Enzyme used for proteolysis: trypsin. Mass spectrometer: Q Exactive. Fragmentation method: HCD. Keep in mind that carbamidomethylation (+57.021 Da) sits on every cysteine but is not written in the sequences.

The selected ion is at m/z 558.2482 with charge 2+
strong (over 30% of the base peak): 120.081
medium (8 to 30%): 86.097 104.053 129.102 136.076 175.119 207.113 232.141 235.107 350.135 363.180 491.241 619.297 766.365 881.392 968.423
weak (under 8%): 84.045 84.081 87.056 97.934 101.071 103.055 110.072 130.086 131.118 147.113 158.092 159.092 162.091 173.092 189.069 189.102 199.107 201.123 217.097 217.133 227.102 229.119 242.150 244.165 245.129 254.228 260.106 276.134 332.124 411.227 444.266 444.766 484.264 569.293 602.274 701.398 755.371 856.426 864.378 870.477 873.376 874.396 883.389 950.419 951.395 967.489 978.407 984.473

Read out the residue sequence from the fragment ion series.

The precursor at m/z 558.2482 with charge 2+ has a neutral mass of 1114.482 Da.

For the y series, read from the C-terminus and start from water plus a proton (19.018):
y1 175.119: +156.101 = R
y2 232.141: +57.022 = G
y3 363.180: +131.039 = M
y4 491.241: +128.061 = Q
y5 619.297: +128.056 = Q
y6 766.365: +147.068 = F
y7 881.392: +115.027 = D
y8 968.423: +87.031 = S
Last y ion to whole peptide (MH+): 147.07 = F

The b ladder begins at 1.007 (a proton) and is read from the N-terminus:
b2 235.107: +234.100 = perhaps A + Y, or F + S, or H + P (order unknown)
b3 350.135: +115.028 = D

The matched sequence, FSDFQQMGR, has a theoretical mass of 1114.487 Da.

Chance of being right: 99%
Ions assigned: 84.045 [immonium Q-NH3]; 101.071 [immonium Q]; 104.053 [immonium M]; 120.081 [immonium F]; 158.092 [y_1-NH3]; 175.119 [y_1]; 189.069 [internal-MG]; 207.113 [a_2]; 217.097 [b_2-H2O]; 232.141 [y_2]; 235.107 [b_2]; 260.106 [internal-QM]; 276.134 [internal-FQ]; 332.124 [b_3-H2O]; 350.135 [b_3]; 363.180 [y_3]; 491.241 [y_4]; 602.274 [y_5-NH3]; 619.297 [y_5]; 766.365 [y_6]; 881.392 [y_7]; 950.419 [y_8-H2O]; 951.395 [y_8-NH3]; 968.423 [y_8]